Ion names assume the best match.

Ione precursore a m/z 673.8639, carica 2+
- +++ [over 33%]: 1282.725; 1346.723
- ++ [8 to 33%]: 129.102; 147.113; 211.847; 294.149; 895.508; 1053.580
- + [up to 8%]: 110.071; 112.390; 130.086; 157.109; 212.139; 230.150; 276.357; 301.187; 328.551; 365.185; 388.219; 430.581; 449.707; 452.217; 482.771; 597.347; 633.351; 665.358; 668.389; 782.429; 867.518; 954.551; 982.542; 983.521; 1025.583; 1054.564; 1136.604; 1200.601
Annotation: 1346.723 precursor, 129.102 y1-H2O, 294.149 y2, 147.113 y1, 1053.580 b11, 895.508 b9, 230.150 y2-CH4SO, 130.086 y1-NH3, 301.187 y3-CH4SO, 982.542 b10, 1025.583 a11, 867.518 a9, 782.429 b8, 482.771 b10-H2O(2+), 365.185 y3, 452.217 y4, 388.219 y4-CH4SO, 668.389 b6, 597.347 b5, 954.551 a10, 665.358 precursor-NH3(2+)
Best candidate: RQLQAAGGISAM(ox)K
Match probability: 0.99
PTMs: oxidation on M12
Calculated monoisotopic mass: 1345.7136 Da
Precursor mass error: -0.3 ppm
Explained intensity: 59%
Protein: Cell division protein FtsZ (ftsZ, P17865)
Location: 143-155
Precursor neutral mass: 1345.713 Da

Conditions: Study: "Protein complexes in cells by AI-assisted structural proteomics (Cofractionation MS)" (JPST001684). The sample was prepared from Bacillus subtilis subsp. subtilis str. 168. Experimental condition: strain: 168. The proteins were cleaved with trypsin. The peptides were measured on Q Exactive.